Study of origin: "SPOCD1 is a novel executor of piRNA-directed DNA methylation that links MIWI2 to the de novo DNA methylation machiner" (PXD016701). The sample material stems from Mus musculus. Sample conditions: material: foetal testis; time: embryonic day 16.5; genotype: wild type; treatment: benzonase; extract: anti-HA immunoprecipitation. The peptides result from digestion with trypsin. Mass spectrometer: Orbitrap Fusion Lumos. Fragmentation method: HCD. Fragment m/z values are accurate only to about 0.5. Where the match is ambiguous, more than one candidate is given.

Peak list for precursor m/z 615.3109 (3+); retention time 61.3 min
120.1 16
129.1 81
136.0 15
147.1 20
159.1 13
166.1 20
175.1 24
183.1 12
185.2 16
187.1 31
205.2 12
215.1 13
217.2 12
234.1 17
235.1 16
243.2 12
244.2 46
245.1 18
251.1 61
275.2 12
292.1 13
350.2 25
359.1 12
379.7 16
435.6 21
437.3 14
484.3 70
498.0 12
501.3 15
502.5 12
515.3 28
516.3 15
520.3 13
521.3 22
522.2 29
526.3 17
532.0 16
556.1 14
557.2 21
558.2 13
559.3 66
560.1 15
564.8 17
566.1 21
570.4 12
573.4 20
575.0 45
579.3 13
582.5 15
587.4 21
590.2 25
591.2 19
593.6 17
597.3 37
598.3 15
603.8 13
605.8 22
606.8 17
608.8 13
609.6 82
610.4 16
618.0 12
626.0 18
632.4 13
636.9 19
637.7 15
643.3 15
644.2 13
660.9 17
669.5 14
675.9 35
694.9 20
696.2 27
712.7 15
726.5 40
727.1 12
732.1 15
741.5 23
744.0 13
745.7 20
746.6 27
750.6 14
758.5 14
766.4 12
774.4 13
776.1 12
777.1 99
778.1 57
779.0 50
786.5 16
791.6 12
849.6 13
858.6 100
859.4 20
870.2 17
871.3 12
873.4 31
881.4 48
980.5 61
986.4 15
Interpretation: KYTTSDFQDDKLNIR - 0.99
Elemental formula: C80H126N22O28
Calculated mass: 1842.9112 Da
Precursor mass error: -0.2 ppm
Protein match: Calcium-activated chloride channel regulator 3A-1 (Clca3a1, Q9QX15)
Residues: 539-553
Peak labels: y1 at 175.1, y4 at 515.3, y5 at 643.3, y6 at 758.5, y7 at 873.4, y7²⁺ at 437.3, y8²⁺ at 501.3, y9²⁺ at 575.0, y10²⁺ at 632.4, y11²⁺ at 675.9, y12²⁺ at 726.5, y13²⁺ at 777.1, y14²⁺ at 858.6, b6 at 696.2, b2 or y7³⁺ at 292.1, parent-H2O³⁺ at 609.6, F immonium at 120.1, Y immonium at 136.0